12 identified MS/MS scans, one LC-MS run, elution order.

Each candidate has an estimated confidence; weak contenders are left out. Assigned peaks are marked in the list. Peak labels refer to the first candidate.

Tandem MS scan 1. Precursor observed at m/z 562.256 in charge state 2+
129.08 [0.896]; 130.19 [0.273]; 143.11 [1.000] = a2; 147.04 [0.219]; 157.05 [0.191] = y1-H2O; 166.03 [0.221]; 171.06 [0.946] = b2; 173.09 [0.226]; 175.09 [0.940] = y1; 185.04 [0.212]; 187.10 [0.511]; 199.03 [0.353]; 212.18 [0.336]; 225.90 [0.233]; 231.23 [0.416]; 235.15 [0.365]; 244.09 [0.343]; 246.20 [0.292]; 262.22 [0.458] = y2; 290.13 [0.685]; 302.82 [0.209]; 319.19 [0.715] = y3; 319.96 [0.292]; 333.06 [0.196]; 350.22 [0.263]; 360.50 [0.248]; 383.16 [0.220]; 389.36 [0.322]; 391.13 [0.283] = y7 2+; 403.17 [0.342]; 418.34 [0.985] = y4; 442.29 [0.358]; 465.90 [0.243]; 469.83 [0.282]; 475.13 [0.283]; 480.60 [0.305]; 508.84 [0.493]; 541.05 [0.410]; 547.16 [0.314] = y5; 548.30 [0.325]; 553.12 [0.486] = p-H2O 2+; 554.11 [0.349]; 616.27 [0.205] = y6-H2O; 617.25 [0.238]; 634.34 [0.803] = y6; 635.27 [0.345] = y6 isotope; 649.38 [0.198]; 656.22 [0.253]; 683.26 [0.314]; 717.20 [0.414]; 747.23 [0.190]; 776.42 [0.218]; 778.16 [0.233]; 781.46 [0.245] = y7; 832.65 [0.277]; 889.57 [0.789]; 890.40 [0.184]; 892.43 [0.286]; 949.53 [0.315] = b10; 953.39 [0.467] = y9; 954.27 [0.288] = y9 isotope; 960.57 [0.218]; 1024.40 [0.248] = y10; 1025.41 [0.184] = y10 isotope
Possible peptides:
  VAGDM[Oxidation]SEVGSR (prob. 0.99)
PTMs: oxidation on M5
Formula: C43H74N14O19S
Calculated monoisotopic mass: 1122.4975 Da
Explained intensity: 39%
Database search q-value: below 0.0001
Protein's organism: Mycolicibacterium smegmatis

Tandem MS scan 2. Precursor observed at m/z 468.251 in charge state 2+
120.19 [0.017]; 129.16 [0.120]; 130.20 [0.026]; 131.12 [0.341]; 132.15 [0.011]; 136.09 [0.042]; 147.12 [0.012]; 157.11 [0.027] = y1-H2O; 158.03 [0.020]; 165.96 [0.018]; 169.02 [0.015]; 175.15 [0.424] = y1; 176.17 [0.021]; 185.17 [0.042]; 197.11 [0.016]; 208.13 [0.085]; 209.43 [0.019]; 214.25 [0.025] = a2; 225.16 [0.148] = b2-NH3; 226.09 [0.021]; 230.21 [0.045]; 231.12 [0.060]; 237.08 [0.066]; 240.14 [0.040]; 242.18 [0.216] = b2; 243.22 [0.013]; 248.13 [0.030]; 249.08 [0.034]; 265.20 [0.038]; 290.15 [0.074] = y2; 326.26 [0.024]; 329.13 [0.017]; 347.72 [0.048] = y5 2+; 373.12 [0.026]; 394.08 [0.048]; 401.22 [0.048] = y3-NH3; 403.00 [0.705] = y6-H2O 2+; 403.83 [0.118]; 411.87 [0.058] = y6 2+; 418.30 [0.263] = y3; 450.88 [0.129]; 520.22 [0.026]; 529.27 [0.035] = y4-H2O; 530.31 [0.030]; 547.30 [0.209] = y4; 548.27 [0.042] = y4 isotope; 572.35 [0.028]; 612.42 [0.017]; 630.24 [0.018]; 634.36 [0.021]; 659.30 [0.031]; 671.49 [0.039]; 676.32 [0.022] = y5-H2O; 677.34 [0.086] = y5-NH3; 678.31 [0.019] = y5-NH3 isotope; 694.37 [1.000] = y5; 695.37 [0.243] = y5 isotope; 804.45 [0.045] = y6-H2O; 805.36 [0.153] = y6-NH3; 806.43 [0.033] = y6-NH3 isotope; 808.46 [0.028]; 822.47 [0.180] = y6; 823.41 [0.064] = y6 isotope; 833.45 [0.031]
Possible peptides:
  IQFEKDR (prob. 0.99)
PTMs: none
Formula: C41H66N12O13
Calculated monoisotopic mass: 934.4872 Da
Explained intensity: 70%
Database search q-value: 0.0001
Protein's organism: Mycolicibacterium smegmatis

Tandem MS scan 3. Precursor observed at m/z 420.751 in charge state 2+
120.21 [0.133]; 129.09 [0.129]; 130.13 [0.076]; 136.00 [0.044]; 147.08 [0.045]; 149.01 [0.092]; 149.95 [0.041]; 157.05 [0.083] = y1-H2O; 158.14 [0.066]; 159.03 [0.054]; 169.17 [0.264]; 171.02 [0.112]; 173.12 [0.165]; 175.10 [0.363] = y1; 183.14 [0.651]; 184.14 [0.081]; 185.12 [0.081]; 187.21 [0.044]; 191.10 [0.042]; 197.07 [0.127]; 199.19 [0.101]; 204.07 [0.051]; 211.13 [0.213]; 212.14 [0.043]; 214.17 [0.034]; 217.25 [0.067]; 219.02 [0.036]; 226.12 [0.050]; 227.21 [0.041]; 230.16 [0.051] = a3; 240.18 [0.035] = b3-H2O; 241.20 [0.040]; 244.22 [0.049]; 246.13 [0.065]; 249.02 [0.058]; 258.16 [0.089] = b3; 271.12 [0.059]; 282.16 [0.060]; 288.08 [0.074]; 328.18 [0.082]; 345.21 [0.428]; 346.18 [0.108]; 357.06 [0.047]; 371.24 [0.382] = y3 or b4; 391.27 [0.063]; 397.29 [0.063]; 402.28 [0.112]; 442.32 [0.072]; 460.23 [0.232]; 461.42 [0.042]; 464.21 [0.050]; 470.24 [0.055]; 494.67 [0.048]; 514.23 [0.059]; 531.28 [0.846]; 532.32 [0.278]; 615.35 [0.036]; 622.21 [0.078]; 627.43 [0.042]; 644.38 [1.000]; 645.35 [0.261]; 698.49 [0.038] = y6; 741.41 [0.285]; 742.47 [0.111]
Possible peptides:
  AADIVPVR (prob. 0.90)
PTMs: none
Formula: C37H65N11O11
Calculated monoisotopic mass: 839.4865 Da
Explained intensity: 12%
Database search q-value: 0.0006
Protein's organism: Mycolicibacterium smegmatis

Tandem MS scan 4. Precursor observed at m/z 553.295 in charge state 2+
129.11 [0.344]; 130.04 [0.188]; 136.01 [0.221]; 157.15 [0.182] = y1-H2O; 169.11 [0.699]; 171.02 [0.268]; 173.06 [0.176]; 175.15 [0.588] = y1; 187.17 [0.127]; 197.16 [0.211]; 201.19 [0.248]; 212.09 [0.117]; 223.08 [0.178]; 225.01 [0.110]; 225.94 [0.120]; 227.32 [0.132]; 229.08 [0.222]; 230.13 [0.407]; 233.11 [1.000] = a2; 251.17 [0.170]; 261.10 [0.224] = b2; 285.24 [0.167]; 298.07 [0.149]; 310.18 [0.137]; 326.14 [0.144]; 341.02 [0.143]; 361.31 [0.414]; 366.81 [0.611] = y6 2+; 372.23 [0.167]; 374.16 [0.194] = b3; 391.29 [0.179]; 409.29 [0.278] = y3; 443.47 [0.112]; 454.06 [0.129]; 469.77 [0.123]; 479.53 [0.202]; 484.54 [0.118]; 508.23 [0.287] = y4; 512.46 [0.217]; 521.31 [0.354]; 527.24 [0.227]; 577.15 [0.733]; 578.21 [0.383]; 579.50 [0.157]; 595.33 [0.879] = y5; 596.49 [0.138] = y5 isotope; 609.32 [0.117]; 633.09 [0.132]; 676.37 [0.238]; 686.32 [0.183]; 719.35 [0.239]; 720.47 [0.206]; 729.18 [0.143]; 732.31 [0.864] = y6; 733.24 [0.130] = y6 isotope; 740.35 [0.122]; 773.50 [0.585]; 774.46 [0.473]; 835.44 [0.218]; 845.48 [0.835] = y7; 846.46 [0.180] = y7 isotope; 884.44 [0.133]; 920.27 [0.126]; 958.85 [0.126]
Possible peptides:
  M[Oxidation]ILHSVSFR (prob. 0.99)
PTMs: oxidation on M1
Formula: C49H80N14O13S
Calculated monoisotopic mass: 1104.5750 Da
Explained intensity: 36%
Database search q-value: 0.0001
Protein's organism: Mycolicibacterium smegmatis

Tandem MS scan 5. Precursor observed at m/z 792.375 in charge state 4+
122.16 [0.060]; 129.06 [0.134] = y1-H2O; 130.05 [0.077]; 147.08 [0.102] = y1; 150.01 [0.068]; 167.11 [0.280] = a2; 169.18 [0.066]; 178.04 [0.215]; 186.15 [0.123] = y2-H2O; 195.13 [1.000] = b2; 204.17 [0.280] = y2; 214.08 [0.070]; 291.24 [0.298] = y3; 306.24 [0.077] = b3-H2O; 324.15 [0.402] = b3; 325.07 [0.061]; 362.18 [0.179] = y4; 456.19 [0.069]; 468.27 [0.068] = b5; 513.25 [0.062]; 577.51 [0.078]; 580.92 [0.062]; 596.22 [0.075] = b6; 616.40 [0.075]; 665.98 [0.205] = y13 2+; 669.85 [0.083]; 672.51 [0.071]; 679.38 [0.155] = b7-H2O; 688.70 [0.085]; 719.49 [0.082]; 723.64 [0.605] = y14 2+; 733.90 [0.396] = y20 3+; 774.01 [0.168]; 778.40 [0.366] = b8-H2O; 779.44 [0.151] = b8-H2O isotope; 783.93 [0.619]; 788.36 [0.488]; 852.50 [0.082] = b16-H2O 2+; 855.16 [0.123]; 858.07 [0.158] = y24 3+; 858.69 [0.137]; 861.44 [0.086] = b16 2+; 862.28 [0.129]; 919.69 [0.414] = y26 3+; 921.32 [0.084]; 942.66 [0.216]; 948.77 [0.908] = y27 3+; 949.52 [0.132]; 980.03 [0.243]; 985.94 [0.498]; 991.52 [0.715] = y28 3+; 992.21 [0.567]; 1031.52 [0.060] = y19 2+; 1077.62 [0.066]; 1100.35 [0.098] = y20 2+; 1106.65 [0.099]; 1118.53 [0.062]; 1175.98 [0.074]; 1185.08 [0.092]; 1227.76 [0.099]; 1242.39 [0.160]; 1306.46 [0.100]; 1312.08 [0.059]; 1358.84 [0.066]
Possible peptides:
  GHESGQTVGDHTRPFDDRDELAAALEASGK (prob. 0.99)
PTMs: none
Formula: C131H204N42O50
Calculated monoisotopic mass: 3165.4711 Da
Explained intensity: 57%
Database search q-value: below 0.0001
Protein's organism: Mycolicibacterium smegmatis

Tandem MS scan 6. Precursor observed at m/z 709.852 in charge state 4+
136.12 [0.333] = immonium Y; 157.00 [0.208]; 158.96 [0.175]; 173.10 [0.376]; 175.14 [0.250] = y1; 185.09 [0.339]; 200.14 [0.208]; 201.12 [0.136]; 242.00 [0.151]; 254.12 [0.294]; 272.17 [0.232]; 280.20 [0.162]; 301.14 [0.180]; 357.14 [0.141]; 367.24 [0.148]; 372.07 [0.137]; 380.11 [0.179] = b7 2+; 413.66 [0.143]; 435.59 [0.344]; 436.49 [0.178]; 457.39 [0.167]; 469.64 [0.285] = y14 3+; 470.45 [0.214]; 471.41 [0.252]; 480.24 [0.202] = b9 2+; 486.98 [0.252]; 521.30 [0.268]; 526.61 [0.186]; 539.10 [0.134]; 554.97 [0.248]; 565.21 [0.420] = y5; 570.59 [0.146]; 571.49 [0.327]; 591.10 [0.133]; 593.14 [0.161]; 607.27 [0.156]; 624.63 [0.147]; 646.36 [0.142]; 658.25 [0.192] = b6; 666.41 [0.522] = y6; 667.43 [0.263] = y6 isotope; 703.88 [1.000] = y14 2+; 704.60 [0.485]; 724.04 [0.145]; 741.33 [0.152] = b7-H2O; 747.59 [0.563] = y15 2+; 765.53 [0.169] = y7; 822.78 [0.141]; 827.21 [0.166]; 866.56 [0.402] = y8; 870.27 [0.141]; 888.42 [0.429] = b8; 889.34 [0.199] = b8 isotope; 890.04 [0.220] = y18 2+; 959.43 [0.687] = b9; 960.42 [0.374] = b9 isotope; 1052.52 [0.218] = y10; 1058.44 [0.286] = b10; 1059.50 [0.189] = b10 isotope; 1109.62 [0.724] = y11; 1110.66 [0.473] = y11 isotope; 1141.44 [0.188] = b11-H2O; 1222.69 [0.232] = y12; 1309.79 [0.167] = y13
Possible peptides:
  DAYHGNTEAVTAISPSIGGETVTGPHVR (prob. 0.99)
PTMs: none
Formula: C121H190N36O43
Calculated monoisotopic mass: 2835.3787 Da
Explained intensity: 55%
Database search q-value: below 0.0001
Protein's organism: Mycolicibacterium smegmatis

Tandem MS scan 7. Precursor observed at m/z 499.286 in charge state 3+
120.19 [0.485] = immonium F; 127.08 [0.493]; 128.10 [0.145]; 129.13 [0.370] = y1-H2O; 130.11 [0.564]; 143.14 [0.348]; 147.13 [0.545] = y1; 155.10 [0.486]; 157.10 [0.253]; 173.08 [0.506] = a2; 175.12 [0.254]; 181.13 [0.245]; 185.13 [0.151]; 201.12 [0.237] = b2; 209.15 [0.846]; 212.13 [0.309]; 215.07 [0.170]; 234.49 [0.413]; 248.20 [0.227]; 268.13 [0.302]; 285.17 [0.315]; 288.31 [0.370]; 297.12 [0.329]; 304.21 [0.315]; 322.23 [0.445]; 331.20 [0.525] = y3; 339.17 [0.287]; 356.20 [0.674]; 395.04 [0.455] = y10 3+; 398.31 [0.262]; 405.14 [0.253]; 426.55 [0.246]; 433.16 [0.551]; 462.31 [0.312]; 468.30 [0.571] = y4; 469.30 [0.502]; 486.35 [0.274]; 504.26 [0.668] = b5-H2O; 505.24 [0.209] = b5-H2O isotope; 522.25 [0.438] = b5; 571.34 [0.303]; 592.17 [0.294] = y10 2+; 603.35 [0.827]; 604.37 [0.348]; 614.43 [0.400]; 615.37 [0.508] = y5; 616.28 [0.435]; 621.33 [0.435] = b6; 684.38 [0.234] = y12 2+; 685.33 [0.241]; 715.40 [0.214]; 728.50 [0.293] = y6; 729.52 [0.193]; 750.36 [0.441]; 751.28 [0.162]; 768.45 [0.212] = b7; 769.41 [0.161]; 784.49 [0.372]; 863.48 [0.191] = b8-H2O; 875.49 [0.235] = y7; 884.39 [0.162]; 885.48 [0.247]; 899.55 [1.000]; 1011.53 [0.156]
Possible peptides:
  EAIHAVFLFHAIK (prob. 0.99)
PTMs: none
Formula: C73H110N18O16
Calculated monoisotopic mass: 1494.8347 Da
Explained intensity: 32%
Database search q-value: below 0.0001
Protein's organism: Mycolicibacterium smegmatis

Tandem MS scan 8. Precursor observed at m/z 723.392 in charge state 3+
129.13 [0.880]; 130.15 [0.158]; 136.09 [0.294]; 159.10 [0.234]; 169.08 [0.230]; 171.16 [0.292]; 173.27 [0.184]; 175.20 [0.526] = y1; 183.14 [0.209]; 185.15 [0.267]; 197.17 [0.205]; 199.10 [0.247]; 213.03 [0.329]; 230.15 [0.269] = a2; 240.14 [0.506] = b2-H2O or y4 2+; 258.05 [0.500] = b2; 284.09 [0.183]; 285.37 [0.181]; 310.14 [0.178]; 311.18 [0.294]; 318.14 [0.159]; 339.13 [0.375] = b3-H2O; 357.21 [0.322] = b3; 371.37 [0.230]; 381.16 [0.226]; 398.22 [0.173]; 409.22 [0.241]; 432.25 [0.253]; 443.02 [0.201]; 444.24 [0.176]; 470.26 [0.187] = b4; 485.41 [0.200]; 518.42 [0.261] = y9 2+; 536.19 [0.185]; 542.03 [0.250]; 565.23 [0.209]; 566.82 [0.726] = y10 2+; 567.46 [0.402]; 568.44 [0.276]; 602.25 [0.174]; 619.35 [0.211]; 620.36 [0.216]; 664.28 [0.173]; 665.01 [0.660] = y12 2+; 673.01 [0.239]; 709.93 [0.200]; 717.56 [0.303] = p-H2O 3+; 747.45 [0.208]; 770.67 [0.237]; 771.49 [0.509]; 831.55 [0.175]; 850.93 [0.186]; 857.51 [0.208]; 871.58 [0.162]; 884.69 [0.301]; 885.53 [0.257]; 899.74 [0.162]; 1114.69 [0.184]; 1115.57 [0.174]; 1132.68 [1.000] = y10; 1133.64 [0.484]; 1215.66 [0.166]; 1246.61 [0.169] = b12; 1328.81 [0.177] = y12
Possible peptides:
  EQVLSAPDPVPLGHHIFGVR (prob. 0.99)
PTMs: none
Formula: C99H154N28O27
Calculated monoisotopic mass: 2167.1538 Da
Explained intensity: 33%
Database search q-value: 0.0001

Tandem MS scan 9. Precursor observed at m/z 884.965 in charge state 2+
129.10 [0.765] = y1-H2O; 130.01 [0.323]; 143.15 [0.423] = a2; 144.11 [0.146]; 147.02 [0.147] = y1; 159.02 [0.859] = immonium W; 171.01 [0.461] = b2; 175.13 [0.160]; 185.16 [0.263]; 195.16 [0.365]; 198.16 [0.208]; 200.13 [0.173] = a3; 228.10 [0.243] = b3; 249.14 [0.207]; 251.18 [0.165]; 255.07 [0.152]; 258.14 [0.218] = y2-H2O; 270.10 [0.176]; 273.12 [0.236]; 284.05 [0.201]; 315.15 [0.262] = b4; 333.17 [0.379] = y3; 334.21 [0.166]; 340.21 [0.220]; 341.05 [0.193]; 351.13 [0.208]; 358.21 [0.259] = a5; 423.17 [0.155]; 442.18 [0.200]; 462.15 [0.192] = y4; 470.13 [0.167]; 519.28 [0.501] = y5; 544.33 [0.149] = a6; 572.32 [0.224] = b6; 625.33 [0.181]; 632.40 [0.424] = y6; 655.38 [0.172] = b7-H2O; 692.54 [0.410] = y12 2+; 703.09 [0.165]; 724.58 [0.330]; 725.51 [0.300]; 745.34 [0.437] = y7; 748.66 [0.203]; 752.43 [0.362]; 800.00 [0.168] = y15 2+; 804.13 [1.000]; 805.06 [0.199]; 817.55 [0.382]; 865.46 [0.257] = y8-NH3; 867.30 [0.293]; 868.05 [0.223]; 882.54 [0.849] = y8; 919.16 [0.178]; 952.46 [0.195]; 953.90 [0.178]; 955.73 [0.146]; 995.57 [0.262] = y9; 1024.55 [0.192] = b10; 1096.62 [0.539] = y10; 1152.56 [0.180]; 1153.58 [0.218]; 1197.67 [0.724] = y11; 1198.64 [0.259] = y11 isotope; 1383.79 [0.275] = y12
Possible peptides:
  GLGSAWTTLHLLGEGEK (prob. 0.99)
PTMs: none
Formula: C79H125N21O25
Calculated monoisotopic mass: 1767.9155 Da
Explained intensity: 54%
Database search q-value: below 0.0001
Protein's organism: Mycolicibacterium smegmatis

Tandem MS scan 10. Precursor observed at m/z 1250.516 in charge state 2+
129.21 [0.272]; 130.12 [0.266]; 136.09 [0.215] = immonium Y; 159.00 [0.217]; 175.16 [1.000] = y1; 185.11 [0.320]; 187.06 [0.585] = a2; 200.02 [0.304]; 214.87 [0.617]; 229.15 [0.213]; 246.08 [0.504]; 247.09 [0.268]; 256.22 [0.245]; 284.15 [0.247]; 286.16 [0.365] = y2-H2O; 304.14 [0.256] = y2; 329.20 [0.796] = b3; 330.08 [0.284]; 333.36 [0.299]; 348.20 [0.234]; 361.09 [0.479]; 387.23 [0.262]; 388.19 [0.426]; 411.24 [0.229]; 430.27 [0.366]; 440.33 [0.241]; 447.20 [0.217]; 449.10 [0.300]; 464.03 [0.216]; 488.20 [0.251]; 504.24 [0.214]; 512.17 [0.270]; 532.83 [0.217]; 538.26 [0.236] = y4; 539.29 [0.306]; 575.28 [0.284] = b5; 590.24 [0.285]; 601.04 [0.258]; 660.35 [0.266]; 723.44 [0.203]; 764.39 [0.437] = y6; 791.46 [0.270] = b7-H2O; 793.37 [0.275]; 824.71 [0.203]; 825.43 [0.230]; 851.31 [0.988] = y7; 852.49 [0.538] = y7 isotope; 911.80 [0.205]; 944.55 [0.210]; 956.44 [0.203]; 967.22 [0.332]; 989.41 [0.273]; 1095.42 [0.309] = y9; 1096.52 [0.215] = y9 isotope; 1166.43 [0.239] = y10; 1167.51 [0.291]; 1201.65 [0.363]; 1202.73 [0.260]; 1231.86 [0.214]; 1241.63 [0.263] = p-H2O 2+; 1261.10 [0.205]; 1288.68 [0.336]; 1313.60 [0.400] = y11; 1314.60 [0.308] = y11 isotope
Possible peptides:
  DVNMDFSYGSAFAEDSPEAYER (prob. 0.99)
PTMs: none
Formula: C108H150N26O41S
Calculated monoisotopic mass: 2499.0172 Da
Explained intensity: 37%
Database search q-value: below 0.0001
Protein's organism: Mycolicibacterium smegmatis

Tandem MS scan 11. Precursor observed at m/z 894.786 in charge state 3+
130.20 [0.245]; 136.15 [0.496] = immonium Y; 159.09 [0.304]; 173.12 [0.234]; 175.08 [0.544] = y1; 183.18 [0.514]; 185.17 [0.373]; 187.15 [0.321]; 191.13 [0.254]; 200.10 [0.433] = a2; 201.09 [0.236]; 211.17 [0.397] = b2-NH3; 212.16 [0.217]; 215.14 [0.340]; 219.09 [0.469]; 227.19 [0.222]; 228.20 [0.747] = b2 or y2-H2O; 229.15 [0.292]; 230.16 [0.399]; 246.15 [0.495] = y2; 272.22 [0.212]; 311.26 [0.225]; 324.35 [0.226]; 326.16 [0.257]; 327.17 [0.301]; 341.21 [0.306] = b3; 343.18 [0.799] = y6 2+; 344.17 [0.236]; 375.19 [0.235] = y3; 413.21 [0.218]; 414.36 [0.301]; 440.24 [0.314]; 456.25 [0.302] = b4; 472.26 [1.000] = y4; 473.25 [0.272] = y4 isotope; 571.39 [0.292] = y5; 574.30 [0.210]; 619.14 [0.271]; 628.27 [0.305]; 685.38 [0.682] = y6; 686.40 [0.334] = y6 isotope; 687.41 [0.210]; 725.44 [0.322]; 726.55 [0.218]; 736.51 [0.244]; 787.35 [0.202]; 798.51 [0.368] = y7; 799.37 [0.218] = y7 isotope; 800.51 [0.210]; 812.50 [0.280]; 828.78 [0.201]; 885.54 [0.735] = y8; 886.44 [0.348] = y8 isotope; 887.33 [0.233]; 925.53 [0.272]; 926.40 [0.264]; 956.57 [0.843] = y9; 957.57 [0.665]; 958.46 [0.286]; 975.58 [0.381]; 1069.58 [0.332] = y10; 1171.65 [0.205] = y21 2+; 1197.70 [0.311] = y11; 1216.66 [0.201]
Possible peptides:
  INIDYYGSM[Oxidation]TPITQLASINVPEAR (prob. 0.99)
PTMs: oxidation on M9
Formula: C118H188N30O39S
Calculated monoisotopic mass: 2681.3371 Da
Explained intensity: 48%
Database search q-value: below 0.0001
Protein's organism: Mycolicibacterium smegmatis

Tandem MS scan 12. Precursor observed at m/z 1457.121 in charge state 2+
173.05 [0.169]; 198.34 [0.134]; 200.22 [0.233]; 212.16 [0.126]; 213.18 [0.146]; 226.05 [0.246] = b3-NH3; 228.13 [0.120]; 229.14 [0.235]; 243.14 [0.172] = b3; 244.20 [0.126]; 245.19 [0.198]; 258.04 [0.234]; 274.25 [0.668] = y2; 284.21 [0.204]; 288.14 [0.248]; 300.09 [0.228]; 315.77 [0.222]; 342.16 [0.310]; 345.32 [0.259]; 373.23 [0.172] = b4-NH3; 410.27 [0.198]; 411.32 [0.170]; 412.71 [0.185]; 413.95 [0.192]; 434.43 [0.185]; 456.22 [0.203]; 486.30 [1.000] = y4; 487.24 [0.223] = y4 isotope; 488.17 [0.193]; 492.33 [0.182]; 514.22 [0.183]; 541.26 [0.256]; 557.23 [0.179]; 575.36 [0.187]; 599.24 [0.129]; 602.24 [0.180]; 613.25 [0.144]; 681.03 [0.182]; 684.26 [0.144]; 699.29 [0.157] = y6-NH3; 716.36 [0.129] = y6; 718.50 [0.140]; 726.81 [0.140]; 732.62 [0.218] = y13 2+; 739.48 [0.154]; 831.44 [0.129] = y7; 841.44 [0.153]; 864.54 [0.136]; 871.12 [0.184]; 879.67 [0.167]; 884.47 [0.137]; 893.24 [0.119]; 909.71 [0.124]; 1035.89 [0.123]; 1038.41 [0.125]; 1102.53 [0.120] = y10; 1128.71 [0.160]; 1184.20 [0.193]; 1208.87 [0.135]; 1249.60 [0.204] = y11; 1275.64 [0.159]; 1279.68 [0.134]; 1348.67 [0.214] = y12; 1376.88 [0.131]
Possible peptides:
  GNAM[Oxidation]GPAFWEEM[Oxidation]PDVFGTLDDDPDVR (prob. 0.90)
PTMs: oxidation on M4 and oxidation on M12
Formula: C126H181N31O45S2
Calculated monoisotopic mass: 2912.2269 Da
Explained intensity: 29%
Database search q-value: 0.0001
Protein's organism: Mycolicibacterium smegmatis

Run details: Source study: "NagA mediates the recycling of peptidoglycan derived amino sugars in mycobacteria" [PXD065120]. In terms of species, the sample is from Mycolicibacterium smegmatis. Sample details: material: whole cells; medium: Middlebrook 7H9; time: mid-exponential phase (OD600 0.8); genotype: nagA deletion mutant. The digest was prepared with trypsin. The instrument used was Orbitrap Fusion. MS2 resolution: low (0.5 m/z tolerance).